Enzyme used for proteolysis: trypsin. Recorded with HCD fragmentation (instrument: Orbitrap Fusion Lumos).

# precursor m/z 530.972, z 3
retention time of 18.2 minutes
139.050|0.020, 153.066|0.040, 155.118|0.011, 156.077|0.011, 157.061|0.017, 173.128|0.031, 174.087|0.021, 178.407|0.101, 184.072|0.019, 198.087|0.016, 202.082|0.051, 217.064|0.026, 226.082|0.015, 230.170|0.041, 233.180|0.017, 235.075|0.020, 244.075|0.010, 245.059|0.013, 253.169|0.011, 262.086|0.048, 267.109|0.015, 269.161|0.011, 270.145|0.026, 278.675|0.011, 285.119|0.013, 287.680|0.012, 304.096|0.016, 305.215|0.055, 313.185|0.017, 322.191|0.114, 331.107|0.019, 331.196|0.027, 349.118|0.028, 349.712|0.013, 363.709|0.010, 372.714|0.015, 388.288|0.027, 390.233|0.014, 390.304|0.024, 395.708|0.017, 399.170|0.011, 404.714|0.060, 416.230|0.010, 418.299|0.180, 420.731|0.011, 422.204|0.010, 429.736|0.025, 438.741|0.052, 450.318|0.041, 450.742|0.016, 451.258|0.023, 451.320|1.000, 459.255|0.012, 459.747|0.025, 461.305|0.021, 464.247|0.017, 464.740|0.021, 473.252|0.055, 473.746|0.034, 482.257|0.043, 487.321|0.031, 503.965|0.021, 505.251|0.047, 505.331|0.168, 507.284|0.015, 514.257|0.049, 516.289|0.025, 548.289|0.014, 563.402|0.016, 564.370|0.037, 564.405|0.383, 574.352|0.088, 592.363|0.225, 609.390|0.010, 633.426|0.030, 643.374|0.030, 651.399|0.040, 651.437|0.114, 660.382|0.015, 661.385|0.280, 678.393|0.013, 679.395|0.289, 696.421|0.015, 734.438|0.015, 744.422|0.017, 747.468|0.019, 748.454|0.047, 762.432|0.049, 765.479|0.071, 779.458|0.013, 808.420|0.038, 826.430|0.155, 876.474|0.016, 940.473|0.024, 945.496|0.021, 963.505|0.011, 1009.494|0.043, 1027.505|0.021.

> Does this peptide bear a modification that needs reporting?
Yes. Mods: a TMTpro tag on the N-terminus, oxidation on M5 and a TMTpro tag on K9.

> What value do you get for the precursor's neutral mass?
Neutral mass = 3 × (m/z − 1.00728) = 1589.894 Da.

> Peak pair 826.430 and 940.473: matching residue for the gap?
The observed gap, 114.043, agrees with the residue mass of asparagine (N), 114.043.

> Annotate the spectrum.
174.087 int(NS-CO); 184.072 int(NS-H2O); 202.082 int(NS); 217.064 int(SM[Oxidation]-H2O); 235.075 int(SM[Oxidation]); 262.086 int(M[Oxidation]N); 305.215 whole tag; 331.107 int(SM[Oxidation]N-H2O); 349.118 int(SM[Oxidation]N); 390.304 a_1; 418.299 b_1; 451.320 y_1; 487.321 b_2-H2O; 505.331 b_2; 564.370 a_3; 564.405 y_2; 574.352 b_3-H2O; 592.363 b_3; 633.426 y_3-H2O; 651.399 a_4; 651.437 y_3; 661.385 b_4-H2O; 679.395 b_4; 747.468 y_4-H2O; 748.454 y_4-NH3; 762.432 b_5-CH4SO; 765.479 y_4; 808.420 b_5-H2O; 826.430 b_5; 876.474 b_6-CH4SO; 940.473 b_6; 963.505 b_7-CH4SO; 1009.494 b_7-H2O; 1027.505 b_7

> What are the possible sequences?
[TMTpro]-LSSSM[Oxidation]NSIK[TMTpro], 99%

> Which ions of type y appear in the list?
y1, y2, y3 and y4.

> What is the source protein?
ELKS/Rab6-interacting/CAST family member 1 (ERC1, Q8IUD2), residues 179 to 187.

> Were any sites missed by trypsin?
No.

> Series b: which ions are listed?
b1, b2, b3, b4, b5, b6 and b7.